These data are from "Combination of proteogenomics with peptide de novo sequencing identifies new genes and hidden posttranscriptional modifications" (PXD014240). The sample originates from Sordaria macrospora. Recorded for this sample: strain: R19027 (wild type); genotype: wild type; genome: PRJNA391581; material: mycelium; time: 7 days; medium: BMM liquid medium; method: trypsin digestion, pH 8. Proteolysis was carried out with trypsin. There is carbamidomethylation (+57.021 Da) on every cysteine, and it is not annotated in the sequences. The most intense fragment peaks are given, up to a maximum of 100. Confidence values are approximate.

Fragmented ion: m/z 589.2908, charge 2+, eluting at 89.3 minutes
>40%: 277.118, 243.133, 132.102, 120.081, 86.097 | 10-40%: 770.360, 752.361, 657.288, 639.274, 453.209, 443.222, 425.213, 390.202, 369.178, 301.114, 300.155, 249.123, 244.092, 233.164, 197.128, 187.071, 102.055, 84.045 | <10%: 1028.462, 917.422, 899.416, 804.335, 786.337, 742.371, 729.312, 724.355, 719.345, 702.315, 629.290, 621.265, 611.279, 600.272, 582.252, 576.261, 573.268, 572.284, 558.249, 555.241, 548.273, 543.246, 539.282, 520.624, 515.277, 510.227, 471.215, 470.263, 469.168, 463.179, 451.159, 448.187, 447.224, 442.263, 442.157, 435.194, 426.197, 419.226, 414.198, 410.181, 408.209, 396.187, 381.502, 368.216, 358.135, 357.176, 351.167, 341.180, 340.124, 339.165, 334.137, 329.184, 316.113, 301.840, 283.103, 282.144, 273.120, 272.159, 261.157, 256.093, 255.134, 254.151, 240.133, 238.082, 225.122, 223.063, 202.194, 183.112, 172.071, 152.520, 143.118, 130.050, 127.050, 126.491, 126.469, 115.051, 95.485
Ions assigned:
m/z 84.045: imm E-H2O
m/z 86.097: imm L/I
m/z 102.055: imm E
m/z 115.051: b(2)
m/z 120.081: imm F
m/z 132.102: y(1)
m/z 172.071: b(3)
m/z 187.071: int. GE
m/z 233.164: int. IF-CO
m/z 243.133: y(2)-H2O
m/z 244.092: int. GGE
m/z 249.123: int. FE-CO
m/z 261.157: int. IF
m/z 273.120: a(4)
m/z 277.118: int. FE
m/z 282.144: int. EGI-H2O
m/z 283.103: b(4)-H2O
m/z 300.155: int. EGI
m/z 301.114: b(4)
m/z 340.124: b(5)-H2O
m/z 357.176: int. GEGI
m/z 358.135: b(5)
m/z 390.202: y(3)-H2O
m/z 408.209: y(3)
m/z 443.222: a(6)
m/z 447.224: int. GEIF
m/z 453.209: b(6)-H2O
m/z 471.215: b(6)
m/z 510.227: b(7)-H2O
m/z 629.290: a(8)
m/z 639.274: b(8)-H2O
m/z 657.288: b(8)
m/z 742.371: a(9)
m/z 752.361: b(9)-H2O
m/z 770.360: b(9)
m/z 899.416: b(10)-H2O
m/z 917.422: b(10)
m/z 1028.462: b(11)-H2O
Top candidate: GGGEGIGEIFEI (confidence 0.99)
Molecular formula: C52H80N12O19 | Intensity explained: 79% | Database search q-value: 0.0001 | Precursor neutral mass: 1176.567 Da